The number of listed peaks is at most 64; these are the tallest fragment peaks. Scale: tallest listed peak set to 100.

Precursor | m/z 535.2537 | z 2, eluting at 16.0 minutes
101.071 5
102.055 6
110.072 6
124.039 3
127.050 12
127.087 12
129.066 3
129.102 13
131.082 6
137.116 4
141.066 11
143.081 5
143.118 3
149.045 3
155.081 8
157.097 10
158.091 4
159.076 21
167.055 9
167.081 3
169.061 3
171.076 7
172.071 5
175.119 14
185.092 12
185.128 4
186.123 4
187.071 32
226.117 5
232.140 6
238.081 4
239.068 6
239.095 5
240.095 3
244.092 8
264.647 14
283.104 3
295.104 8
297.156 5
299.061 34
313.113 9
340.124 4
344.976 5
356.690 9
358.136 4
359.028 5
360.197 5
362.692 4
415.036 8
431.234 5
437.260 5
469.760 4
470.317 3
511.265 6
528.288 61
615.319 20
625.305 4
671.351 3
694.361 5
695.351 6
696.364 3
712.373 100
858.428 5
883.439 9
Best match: GEGNPSPAQGR (very high, 99%)
Mods: none; Formula: C42H68N16O17; Measured neutral mass: 1068.493 Da; Order taken from the database: G1-E2
Annotated peaks: 101.071 -> Q immonium | 102.055 -> E immonium | 157.097 -> internal PS-CO | 158.091 -> y1-NH3 | 159.076 -> a2 | 167.081 -> internal PS-H2O | 169.061 -> b2-H2O | 172.071 -> internal GN | 175.119 -> y1 | 185.092 -> internal PS | 187.071 -> b2 | 232.140 -> y2 | 244.092 -> b3 | 264.647 -> y5++ | 297.156 -> internal PAQ | 340.124 -> b4-H2O | 356.690 -> y7++ | 358.136 -> b4 | 360.197 -> y3 | 431.234 -> y4 | 511.265 -> y5-NH3 | 528.288 -> y5 | 615.319 -> y6 | 694.361 -> y7-H2O | 695.351 -> y7-NH3 | 712.373 -> y7 | 883.439 -> y9

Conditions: The sample was obtained from Homo sapiens. Sample details: material: breast tumour tissue (FFPE) spiked with super-SILAC mix. Fragmentation technique: HCD.